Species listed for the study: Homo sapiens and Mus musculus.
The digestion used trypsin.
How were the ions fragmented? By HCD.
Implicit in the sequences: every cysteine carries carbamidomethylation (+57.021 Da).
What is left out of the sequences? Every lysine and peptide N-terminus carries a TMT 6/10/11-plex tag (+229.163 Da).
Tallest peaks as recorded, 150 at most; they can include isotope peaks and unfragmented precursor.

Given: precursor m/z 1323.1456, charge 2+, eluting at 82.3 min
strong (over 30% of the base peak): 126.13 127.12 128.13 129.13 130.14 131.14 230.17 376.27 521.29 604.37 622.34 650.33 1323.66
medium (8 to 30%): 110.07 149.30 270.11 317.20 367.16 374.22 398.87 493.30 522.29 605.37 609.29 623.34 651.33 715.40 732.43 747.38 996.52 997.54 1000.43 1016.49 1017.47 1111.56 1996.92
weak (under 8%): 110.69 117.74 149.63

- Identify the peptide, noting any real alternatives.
  SGFEPPGDIEFEDYTQPMK (prob. 99%)

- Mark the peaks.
  - tag reporter, 126.13
- tag reporter, 127.12
- tag reporter, 128.13
- tag reporter, 129.13
- tag reporter, 130.14
- tag reporter, 131.14
- tag ion, 230.17
- internal PGD, 270.11
- b_1, 317.20
- internal PPGD, 367.16
- b_2, 374.22
- y_1, 376.27
- a_3, 493.30
- b_3, 521.29
- b_3 M+1, 522.29
- y_3, 604.37
- y_3 M+1, 605.37
- internal PPGDIE, 609.29
- a_4, 622.34
- a_4 M+1, 623.34
- b_4, 650.33
- b_4 M+1, 651.33
- y_4-NH3, 715.40
- y_4, 732.43
- b_5, 747.38
- b_8, 1016.49
- y_7, 1111.56

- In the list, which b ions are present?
  b1, b2, b3, b4, b5 and b8.